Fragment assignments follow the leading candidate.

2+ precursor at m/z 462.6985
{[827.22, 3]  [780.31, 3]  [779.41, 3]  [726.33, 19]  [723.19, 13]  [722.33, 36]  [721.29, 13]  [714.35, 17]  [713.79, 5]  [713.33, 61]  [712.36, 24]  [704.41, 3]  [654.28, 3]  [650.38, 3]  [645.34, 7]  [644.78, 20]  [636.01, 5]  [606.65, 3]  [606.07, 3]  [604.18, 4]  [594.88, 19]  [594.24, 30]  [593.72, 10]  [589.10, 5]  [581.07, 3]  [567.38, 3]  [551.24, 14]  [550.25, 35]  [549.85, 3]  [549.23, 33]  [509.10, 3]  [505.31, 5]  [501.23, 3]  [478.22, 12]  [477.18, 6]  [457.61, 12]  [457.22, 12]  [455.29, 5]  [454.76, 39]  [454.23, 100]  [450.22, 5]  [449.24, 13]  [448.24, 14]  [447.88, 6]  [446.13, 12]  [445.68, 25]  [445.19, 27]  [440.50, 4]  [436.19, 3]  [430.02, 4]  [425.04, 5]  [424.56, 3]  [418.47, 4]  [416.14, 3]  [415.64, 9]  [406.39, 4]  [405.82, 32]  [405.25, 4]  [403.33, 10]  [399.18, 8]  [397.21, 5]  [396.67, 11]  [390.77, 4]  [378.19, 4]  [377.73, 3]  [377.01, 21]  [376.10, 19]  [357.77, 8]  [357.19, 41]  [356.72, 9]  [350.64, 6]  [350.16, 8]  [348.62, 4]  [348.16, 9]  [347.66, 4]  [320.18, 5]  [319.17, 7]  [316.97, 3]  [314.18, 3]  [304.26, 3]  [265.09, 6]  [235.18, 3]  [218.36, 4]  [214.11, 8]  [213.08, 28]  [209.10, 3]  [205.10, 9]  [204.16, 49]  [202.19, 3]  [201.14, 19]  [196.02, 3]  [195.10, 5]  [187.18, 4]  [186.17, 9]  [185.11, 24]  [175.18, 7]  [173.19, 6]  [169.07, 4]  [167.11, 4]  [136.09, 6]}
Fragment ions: y2 +GK = 204.16 | y3 +D = 319.17 | y4 +E = 448.24 | y5 +T = 549.23 | y6 +Y = 712.36 | y6++ = 356.72 | b2 +DP = 213.08 | b3 +Y = 376.10 | b4 +T = 477.18 | b6 +ED = 721.29 | b2-H2O = 195.10 | a2 = 185.11 | a3 = 348.16 | imm Y = 136.09
Peptide matches:
1) DPYTEDGK (confidence 99%)
Precursor error: -5.2 ppm | Intensity explained: 21% | Bonds covered: 5 of 7 | Taxon: Prymnesium parvum

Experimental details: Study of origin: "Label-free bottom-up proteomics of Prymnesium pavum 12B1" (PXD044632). In terms of species, the sample is from Prymnesium parvum. Recorded for this sample: strain: 12B1; material: lyophilized cell pellet; extract: tryptic peptides (urea/SDS lysate). enzyme=trypsin. Instrument used: Orbitrap Fusion. Fragmentation used: CID. Expect fragment mass errors of up to 0.5 m/z.